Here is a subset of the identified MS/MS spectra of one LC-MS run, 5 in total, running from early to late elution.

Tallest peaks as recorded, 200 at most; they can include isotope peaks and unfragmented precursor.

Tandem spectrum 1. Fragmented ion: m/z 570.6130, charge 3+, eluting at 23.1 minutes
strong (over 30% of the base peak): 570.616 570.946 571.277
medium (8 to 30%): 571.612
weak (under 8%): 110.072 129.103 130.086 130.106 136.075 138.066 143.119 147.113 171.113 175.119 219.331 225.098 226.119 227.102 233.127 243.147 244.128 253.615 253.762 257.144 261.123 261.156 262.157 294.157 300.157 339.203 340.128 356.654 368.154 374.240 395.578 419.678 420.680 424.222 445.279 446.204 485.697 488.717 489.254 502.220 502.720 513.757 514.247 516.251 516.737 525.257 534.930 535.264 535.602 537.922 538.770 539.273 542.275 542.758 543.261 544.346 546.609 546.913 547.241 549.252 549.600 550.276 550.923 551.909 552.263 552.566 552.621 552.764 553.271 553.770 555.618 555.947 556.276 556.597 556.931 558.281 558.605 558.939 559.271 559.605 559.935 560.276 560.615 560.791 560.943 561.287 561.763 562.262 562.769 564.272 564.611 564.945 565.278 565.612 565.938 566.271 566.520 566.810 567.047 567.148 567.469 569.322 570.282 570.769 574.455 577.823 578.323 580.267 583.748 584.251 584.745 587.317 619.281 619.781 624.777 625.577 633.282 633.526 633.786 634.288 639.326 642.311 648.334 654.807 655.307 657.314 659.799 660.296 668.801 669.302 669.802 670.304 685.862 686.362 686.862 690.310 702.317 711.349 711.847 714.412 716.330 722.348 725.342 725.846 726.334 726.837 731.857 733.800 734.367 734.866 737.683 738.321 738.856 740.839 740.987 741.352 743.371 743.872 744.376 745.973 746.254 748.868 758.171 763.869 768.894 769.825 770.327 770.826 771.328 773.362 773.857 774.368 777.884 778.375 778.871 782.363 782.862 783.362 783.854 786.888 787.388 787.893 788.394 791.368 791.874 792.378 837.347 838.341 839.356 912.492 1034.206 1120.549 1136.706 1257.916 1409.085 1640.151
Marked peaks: 147.113 y(1) +K, 261.156 y(2) +N, 374.240 y(3) +L, 445.279 y(4) +A, 544.346 y(5) +V, 577.823 y(9)^2, 685.862 y(11)^2 +SE, 743.371 y(12)^2 +D, 786.888 y(13)^2 +S, 225.098 b(2) +HS, 340.128 b(3) +D, 356.654 b(6)^2 +SER, 420.680 b(7)^2 +Q, 502.220 b(8)^2 +Y, 583.748 b(9)^2 +Y, 633.282 b(10)^2 +V, 668.801 b(11)^2 +A, 725.342 b(12)^2 +L, 782.363 b(13)^2 +N, 129.103 y(1)-18, 130.086 y(1)-17, 243.147 y(2)-18, 244.128 y(2)-17, 734.367 y(12)-18^2, 777.884 y(13)-18^2, 778.375 y(13)-17^2, 659.799 b(11)-18^2, 716.330 b(12)-18^2, 773.362 b(13)-18^2, 773.857 b(13)-17^2, 564.611 p-18^3, 570.616 p^3, 143.119 int VA-28, 171.113 int VA, 110.072 immonium H, 136.075 immonium Y, 130.106 y(1)-18 iso1, 262.157 y(2) iso1, 502.720 b(8)^2 iso1, 564.945 p-18^3 iso1, 565.278 p-18^3 iso2, 565.612 p-18^3 iso3, 570.946 p^3 iso1, 571.277 p^3 iso2, 571.612 p^3 iso3, 578.323 y(9)^2 iso1, 584.251 b(9)^2 iso1, 633.786 b(10)^2 iso1, 634.288 b(10)^2 iso2, 669.302 b(11)^2 iso1, 669.802 b(11)^2 iso2, 670.304 b(11)^2 iso3, 686.362 y(11)^2 iso1, 686.862 y(11)^2 iso2, 725.846 b(12)^2 iso1, 743.872 y(12)^2 iso1, 744.376 y(12)^2 iso2, 778.871 y(13)-17^2 iso1, 782.862 b(13)^2 iso1, 783.362 b(13)^2 iso2, 787.388 y(13)^2 iso1, 787.893 y(13)^2 iso2, 788.394 y(13)^2 iso3
Leading candidate: HSDSERQYYVALNK
ID confidence: almost certain, 99%
Modified residues: none
Precursor mass error: +0.2 ppm

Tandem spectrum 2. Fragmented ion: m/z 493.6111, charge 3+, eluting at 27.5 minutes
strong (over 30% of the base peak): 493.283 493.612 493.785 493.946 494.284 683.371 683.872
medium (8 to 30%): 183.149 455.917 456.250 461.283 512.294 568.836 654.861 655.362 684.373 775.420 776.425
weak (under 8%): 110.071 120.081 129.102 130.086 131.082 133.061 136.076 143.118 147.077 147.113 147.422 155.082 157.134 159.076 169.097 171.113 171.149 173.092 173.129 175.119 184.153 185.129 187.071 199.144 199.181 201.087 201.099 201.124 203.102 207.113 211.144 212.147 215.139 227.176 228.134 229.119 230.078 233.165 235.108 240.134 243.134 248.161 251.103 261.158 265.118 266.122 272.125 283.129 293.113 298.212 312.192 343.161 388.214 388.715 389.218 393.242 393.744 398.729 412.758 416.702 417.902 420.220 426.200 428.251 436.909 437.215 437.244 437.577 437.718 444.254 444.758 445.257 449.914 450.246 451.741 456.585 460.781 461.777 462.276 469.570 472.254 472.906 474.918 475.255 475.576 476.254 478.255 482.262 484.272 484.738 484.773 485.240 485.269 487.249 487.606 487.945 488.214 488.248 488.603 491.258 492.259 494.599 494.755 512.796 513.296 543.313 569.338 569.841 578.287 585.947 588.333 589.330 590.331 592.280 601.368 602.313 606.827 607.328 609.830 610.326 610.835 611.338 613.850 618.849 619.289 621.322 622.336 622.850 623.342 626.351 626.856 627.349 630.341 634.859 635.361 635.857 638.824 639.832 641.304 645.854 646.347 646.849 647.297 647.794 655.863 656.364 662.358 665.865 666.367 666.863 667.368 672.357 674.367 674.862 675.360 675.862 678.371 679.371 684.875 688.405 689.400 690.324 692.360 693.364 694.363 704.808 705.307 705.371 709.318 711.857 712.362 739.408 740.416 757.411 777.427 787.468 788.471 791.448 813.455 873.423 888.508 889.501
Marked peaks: 175.119 y(1) +R, 393.242 y(7)^2, 512.294 y(9)^2 +TH, 568.836 y(10)^2 +L, 626.351 y(11)^2 +D, 417.902 y(11)^3, 654.861 y(12)^2 +G, 436.909 y(12)^3, 683.371 y(13)^2 +G, 455.917 y(13)^3, 171.113 b(2) +IG, 228.134 b(3) +G, 343.161 b(4) +D, 484.272 y(4)-18, 243.134 y(4)-17^2, 645.854 y(12)-18^2, 646.347 y(12)-17^2, 674.367 y(13)-18^2, 674.862 y(13)-17^2, 143.118 a(2), 487.606 p-18^3, 493.612 p^3, 199.181 int II-28, 201.124 int DL-28, 215.139 int LT, 227.176 int II, 229.119 int DL, 230.078 int GGD, 110.071 immonium H, 393.744 y(7)^2 iso1, 437.244 y(12)^3 iso1, 437.577 y(12)^3 iso2, 456.250 y(13)^3 iso1, 456.585 y(13)^3 iso2, 487.945 p-18^3 iso1, 493.946 p^3 iso1, 494.284 p^3 iso2, 512.796 y(9)^2 iso1, 513.296 y(9)^2 iso2, 569.338 y(10)^2 iso1, 569.841 y(10)^2 iso2, 626.856 y(11)^2 iso1, 646.849 y(12)-17^2 iso1, 655.362 y(12)^2 iso1, 655.863 y(12)^2 iso2, 656.364 y(12)^2 iso3, 675.360 y(13)-17^2 iso1, 675.862 y(13)-17^2 iso2, 683.872 y(13)^2 iso1, 684.373 y(13)^2 iso2, 684.875 y(13)^2 iso3
Leading candidate: IGGDLTHGIINRGR
ID confidence: almost certain, 99%
Modified residues: none
Precursor mass error: +0.1 ppm

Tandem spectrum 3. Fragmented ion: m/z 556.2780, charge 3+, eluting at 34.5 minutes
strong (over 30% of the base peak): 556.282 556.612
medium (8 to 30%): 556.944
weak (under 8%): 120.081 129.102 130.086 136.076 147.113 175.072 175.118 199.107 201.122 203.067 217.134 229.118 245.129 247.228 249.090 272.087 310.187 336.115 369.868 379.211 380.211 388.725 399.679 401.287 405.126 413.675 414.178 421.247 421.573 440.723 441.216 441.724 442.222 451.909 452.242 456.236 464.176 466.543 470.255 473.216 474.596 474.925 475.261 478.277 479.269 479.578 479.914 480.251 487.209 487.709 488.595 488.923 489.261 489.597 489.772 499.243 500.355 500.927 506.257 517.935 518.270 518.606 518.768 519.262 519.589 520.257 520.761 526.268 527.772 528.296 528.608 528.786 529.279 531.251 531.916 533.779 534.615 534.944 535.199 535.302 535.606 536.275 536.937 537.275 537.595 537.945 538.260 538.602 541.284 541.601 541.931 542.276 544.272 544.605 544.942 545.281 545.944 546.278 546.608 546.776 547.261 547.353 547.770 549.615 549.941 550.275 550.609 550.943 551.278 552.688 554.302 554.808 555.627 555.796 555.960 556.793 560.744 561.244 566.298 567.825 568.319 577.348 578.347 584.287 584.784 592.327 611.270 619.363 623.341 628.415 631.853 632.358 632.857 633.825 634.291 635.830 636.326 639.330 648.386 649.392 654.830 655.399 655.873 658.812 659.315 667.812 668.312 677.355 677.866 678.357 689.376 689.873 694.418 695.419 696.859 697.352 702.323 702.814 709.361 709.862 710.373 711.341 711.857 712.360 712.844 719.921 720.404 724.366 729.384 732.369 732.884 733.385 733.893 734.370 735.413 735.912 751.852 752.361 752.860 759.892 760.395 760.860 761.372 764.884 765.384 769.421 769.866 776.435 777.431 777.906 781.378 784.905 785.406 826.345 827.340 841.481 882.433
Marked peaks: 147.113 y(1) +K, 547.353 y(5), 694.418 y(6) +F, 841.481 y(7) +F, 421.247 y(7)^2, 489.772 y(8)^2 +H, 567.825 y(9)^2 +R, 631.853 y(10)^2 +Q, 689.376 y(11)^2 +D, 732.884 y(12)^2 +S, 488.923 y(12)^3, 517.935 y(13)^3 +S, 203.067 b(2) +DS, 405.126 b(4) +SD, 826.345 b(7) +QRH, 413.675 b(7)^2, 487.209 b(8)^2 +F, 560.744 b(9)^2 +F, 611.270 b(10)^2 +T, 667.812 b(11)^2 +L, 760.860 b(13)^2 +SV, 129.102 y(1)-18, 130.086 y(1)-17, 623.341 y(10)-17^2, 724.366 y(12)-17^2, 272.087 b(3)-18, 658.812 b(11)-18^2, 702.323 b(12)-18^2, 702.814 b(12)-17^2, 751.852 b(13)-18^2, 175.072 a(2), 550.275 p-18^3, 556.282 p^3, 120.081 immonium F, 414.178 b(7)^2 iso1, 487.709 b(8)^2 iso1, 489.261 y(12)^3 iso1, 489.597 y(12)^3 iso2, 518.270 y(13)^3 iso1, 518.606 y(13)^3 iso2, 550.609 p-18^3 iso1, 550.943 p-18^3 iso2, 551.278 p-18^3 iso3, 556.612 p^3 iso1, 556.944 p^3 iso2, 561.244 b(9)^2 iso1, 632.358 y(10)^2 iso1, 632.857 y(10)^2 iso2, 659.315 b(11)-18^2 iso1, 668.312 b(11)^2 iso1, 689.873 y(11)^2 iso1, 695.419 y(6) iso1, 733.385 y(12)^2 iso1, 733.893 y(12)^2 iso2, 752.361 b(13)-18^2 iso1, 752.860 b(13)-18^2 iso2
Leading candidate: DSSDQRHFFTLSVK
ID confidence: almost certain, 99%
Modified residues: none
Precursor mass error: +0.7 ppm

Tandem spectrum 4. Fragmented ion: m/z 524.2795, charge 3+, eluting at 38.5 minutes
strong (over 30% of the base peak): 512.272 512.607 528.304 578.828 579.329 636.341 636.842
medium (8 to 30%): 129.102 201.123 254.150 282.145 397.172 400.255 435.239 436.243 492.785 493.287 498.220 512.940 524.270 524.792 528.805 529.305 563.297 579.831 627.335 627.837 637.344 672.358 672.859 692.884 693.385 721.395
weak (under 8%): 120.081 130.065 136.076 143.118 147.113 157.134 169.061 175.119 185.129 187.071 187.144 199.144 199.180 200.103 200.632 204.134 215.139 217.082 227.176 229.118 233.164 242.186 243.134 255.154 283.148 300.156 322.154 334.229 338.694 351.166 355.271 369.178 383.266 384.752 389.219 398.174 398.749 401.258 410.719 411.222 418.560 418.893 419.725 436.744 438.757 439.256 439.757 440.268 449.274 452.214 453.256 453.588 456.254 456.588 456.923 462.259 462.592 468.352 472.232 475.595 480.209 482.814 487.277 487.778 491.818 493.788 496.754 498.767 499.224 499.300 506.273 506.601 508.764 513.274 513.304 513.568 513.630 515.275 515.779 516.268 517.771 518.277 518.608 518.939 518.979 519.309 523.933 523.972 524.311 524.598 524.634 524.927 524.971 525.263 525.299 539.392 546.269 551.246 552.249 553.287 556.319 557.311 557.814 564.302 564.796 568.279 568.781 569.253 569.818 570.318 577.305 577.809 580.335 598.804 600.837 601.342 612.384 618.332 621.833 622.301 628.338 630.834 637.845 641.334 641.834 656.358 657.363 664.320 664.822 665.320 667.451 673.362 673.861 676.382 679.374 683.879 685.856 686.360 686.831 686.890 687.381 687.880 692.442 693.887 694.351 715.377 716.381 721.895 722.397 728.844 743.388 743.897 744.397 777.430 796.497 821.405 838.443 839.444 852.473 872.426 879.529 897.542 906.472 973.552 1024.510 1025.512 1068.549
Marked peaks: 147.113 y(1) +K, 204.134 y(2) +G, 400.255 y(4) +PV, 200.632 y(4)^2, 715.377 y(6) +WE, 436.243 y(7)^2 +R, 492.785 y(8)^2 +L, 528.304 y(9)^2 +A, 578.828 y(10)^2 +T, 636.341 y(11)^2 +D, 692.884 y(12)^2 +I, 462.259 y(12)^3, 721.395 y(13)^2 +G, 187.071 b(2) +EG, 300.156 b(3) +I, 129.102 y(1)-18, 512.272 y(5)-17, 569.818 y(10)-18^2, 570.318 y(10)-17^2, 627.335 y(11)-18^2, 683.879 y(12)-18^2, 169.061 b(2)-18, 282.145 b(3)-18, 397.172 b(4)-18, 498.220 b(5)-18, 569.253 b(6)-18, 838.443 b(8)-18, 419.725 b(8)-18^2, 518.277 p-18^3, 518.608 p-17^3, 157.134 int AL-28, 185.129 int AL, 201.123 int ID-28, 217.082 int DT, 229.118 int ID, 254.150 int PVG, 472.232 int RWE, 255.154 int PVG iso1, 283.148 b(3)-18 iso1, 398.174 b(4)-18 iso1, 401.258 y(4) iso1, 436.744 y(7)^2 iso1, 462.592 y(12)^3 iso1, 493.287 y(8)^2 iso1, 493.788 y(8)^2 iso2, 499.224 b(5)-18 iso1, 513.274 y(5)-17 iso1, 518.939 p-17^3 iso1, 528.805 y(9)^2 iso1, 529.305 y(9)^2 iso2, 579.329 y(10)^2 iso1, 579.831 y(10)^2 iso2, 580.335 y(10)^2 iso3, 627.837 y(11)-18^2 iso1, 628.338 y(11)-18^2 iso2, 636.842 y(11)^2 iso1, 637.344 y(11)^2 iso2, 637.845 y(11)^2 iso3, 693.385 y(12)^2 iso1, 693.887 y(12)^2 iso2, 716.381 y(6) iso1, 721.895 y(13)^2 iso1, 722.397 y(13)^2 iso2, 839.444 b(8)-18 iso1
Leading candidate: EGIDTALRWEPVGK
ID confidence: almost certain, 99%
Modified residues: none
Precursor mass error: +1.0 ppm

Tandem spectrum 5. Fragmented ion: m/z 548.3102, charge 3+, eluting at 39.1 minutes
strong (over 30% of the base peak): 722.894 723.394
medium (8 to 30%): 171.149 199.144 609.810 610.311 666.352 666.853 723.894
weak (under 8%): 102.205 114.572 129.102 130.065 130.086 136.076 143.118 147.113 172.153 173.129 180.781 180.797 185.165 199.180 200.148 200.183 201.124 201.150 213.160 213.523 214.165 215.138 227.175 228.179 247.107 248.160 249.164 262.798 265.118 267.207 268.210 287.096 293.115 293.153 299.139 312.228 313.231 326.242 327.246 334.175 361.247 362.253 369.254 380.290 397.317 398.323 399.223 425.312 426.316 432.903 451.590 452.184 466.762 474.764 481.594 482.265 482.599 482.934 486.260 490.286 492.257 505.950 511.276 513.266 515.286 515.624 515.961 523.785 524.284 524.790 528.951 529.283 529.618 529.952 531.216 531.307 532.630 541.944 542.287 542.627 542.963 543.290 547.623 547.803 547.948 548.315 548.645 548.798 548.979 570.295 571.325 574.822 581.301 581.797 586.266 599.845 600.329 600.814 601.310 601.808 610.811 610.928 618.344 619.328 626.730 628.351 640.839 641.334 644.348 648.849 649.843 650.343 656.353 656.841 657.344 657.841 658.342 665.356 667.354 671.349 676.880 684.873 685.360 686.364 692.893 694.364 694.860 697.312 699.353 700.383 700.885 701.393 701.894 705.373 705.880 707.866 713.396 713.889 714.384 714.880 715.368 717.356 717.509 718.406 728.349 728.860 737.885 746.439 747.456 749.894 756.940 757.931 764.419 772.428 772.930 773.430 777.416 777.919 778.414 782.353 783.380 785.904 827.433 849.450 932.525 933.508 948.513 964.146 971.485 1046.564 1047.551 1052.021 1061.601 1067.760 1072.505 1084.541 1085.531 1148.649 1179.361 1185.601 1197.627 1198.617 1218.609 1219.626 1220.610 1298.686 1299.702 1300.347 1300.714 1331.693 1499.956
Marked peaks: 147.113 y(1) +K, 248.160 y(2) +T, 361.247 y(3) +L, 490.286 y(4) +E, 618.344 y(5) +Q, 746.439 y(6) +K, 932.525 y(7) +W, 466.762 y(7)^2, 1046.564 y(8) +N, 523.785 y(8)^2, 581.301 y(9)^2 +D, 1218.609 y(10) +G, 609.810 y(10)^2, 1331.693 y(11) +L, 666.352 y(11)^2, 722.894 y(12)^2 +I, 482.265 y(12)^3, 772.428 y(13)^2 +V, 515.286 y(13)^3, 199.144 b(2) +VV, 312.228 b(3) +I, 425.312 b(4) +L, 129.102 y(1)-18, 130.086 y(1)-17, 600.329 y(5)-18, 657.344 y(11)-18^2, 657.841 y(11)-17^2, 713.889 y(12)-18^2, 714.384 y(12)-17^2, 171.149 a(2), 397.317 a(4), 185.165 int VI-28, 199.180 int IL-28, 213.160 int VI, 215.138 int LT, 227.175 int IL, 287.096 int GDN, 326.242 int VIL, 399.223 int ILGD, 172.153 a(2) iso1, 200.148 b(2) iso1, 200.183 int IL-28 iso1, 201.150 b(2) iso2, 214.165 int VI iso1, 228.179 int IL iso1, 249.164 y(2) iso1, 313.231 b(3) iso1, 327.246 int VIL iso1, 362.253 y(3) iso1, 398.323 a(4) iso1, 426.316 b(4) iso1, 482.599 y(12)^3 iso1, 482.934 y(12)^3 iso2, 515.624 y(13)^3 iso1, 515.961 y(13)^3 iso2, 524.284 y(8)^2 iso1, 524.790 y(8)^2 iso2, 581.797 y(9)^2 iso1, 610.311 y(10)^2 iso1, 610.811 y(10)^2 iso2, 658.342 y(11)-17^2 iso1, 666.853 y(11)^2 iso1, 667.354 y(11)^2 iso2, 714.880 y(12)-17^2 iso1, 723.394 y(12)^2 iso1, 723.894 y(12)^2 iso2, 772.930 y(13)^2 iso1, 773.430 y(13)^2 iso2
Leading candidate: VVILGDNWKQELTK
ID confidence: highly likely, 90%
Modified residues: none
Precursor mass error: -0.1 ppm

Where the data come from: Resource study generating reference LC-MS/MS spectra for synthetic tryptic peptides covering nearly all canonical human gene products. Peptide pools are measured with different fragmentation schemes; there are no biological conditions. Recorded for this sample: run type: standard. The data were collected using HCD fragmentation. Sample: chemically synthesised peptides.